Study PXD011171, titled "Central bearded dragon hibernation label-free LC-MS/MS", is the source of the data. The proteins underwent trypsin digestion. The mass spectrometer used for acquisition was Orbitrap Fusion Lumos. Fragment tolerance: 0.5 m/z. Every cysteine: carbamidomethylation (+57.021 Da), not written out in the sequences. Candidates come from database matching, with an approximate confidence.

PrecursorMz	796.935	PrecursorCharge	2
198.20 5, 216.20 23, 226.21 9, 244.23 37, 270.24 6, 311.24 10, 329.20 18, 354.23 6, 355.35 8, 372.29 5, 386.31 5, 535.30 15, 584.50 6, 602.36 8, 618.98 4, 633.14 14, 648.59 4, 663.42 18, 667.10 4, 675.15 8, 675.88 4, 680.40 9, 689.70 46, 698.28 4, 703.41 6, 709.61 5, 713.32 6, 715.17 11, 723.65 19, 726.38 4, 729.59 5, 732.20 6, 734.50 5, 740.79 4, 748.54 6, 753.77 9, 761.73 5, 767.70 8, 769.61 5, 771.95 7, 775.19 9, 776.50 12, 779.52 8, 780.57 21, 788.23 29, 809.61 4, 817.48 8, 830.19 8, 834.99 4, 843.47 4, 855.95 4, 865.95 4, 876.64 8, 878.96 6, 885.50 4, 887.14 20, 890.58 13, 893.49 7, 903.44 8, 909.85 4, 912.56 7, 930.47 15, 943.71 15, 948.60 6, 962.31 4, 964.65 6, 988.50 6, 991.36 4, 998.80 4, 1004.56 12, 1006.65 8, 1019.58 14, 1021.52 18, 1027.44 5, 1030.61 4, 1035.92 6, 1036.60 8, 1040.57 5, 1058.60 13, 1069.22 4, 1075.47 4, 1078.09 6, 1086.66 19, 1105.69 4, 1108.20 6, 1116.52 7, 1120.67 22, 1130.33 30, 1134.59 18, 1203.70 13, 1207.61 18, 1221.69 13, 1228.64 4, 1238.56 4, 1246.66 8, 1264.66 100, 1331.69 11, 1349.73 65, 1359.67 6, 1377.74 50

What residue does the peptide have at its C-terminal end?
K = lysine.

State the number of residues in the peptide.
A total of 14 residues.

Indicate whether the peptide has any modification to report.
Nope.

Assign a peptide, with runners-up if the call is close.
- SKIGSTENIKYQPK (99%)

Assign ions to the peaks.
198.20 b2-H2O, 216.20 b2, 226.21 y2-H2O, 244.23 y2, 311.24 b3-H2O, 329.20 b3, 354.23 y3-H2O, 372.29 y3, 386.31 b4, 535.30 y4, 633.14 y11^2, 663.42 y5, 680.40 y12-H2O^2, 689.70 y12^2, 703.41 b7, 753.77 y13^2, 776.50 y6, 788.23 precursor-H2O^2, 817.48 b8, 890.58 y7, 912.56 b9-H2O, 930.47 b9, 1019.58 y8, 1030.61 a10, 1040.57 b10-H2O, 1058.60 b10, 1120.67 y9, 1203.70 b11-H2O, 1207.61 y10, 1221.69 b11, 1246.66 y11-H2O, 1264.66 y11, 1331.69 b12-H2O, 1349.73 b12, 1359.67 y12-H2O, 1377.74 y12